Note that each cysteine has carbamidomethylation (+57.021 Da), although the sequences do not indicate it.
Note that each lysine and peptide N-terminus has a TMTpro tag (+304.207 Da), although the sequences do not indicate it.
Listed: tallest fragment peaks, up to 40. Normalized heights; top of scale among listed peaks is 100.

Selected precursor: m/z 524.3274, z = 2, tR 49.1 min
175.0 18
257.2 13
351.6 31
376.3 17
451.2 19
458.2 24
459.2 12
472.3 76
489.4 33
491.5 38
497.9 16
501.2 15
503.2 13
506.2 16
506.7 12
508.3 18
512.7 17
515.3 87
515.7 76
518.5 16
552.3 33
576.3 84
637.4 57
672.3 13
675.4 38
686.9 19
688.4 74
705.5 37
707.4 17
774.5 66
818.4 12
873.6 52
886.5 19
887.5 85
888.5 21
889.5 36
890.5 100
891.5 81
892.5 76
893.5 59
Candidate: AAEVVVR (highly likely)
PTMs: only the fixed ones
Theoretical neutral mass: 1046.6409 Da
Share of listed intensity explained: 30%
Backbone bonds with an ion: 5 of 6
Residues the ladder does not order: A2-E3
Marked peaks: {"y_1": 175.0, "y_2-NH3": 257.2, "b_1": 376.3, "y_4": 472.3, "precursor-H2O++": 515.3, "b_3": 576.3, "y_6": 672.3, "b_4": 675.4, "b_5": 774.5, "b_6": 873.6}

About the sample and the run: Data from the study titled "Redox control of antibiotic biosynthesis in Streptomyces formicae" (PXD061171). The sample was taken from Streptomyces formicae. Sample details: material: whole-cell biomass; medium: SFM agar; time: 5 days growth. Proteins were cut into peptides with trypsin. Note that the data were acquired on Orbitrap Eclipse with CID fragmentation. Low-resolution MS/MS; allow 0.5 m/z on fragment masses.